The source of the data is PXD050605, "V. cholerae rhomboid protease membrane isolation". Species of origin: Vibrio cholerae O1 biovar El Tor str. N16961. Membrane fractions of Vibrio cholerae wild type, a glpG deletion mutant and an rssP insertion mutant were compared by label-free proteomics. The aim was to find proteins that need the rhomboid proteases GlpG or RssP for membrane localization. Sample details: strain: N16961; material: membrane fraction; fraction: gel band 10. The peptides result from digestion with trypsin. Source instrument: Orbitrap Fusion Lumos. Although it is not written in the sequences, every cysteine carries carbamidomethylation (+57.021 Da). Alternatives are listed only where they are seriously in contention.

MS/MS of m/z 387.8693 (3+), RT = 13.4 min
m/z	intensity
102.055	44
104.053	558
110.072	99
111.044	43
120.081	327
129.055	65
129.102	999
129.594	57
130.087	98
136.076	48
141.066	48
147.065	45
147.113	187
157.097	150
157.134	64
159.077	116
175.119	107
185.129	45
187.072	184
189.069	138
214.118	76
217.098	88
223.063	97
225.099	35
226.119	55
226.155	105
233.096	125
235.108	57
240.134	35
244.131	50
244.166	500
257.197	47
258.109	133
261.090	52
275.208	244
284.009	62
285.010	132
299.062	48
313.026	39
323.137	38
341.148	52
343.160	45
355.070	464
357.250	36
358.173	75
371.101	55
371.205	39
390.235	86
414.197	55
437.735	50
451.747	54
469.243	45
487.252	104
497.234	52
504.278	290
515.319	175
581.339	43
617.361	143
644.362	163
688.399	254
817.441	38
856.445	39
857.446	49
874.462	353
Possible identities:
1. MGVGEAINDKK (confident)
Calculated mass: 1160.5860 Da | Precursor error: +0.1 ppm | Intensity explained: 51% | Species: Vibrio cholerae | Specificity: one end was not made by the enzyme | Residues whose order the peaks leave open: M1-G2
Fragment assignments: y1 147.11, y2 275.21, y3 390.24, y4 504.28, y5 617.36, y6 688.40, y7 817.44, y8 874.46, y8^2 437.74, b2 189.07, y1-H2O 129.10, y1-NH3 130.09, y2-H2O 257.20, y2-NH3^2 129.59, y4-NH3 487.25, y4-NH3^2 244.13, y8-H2O 856.45, int(GVG) 214.12, int(GEA) 258.11, int(IND) 343.16, int(NDK) 358.17, int(AIND) 414.20, imm(E) 102.06, imm(M) 104.05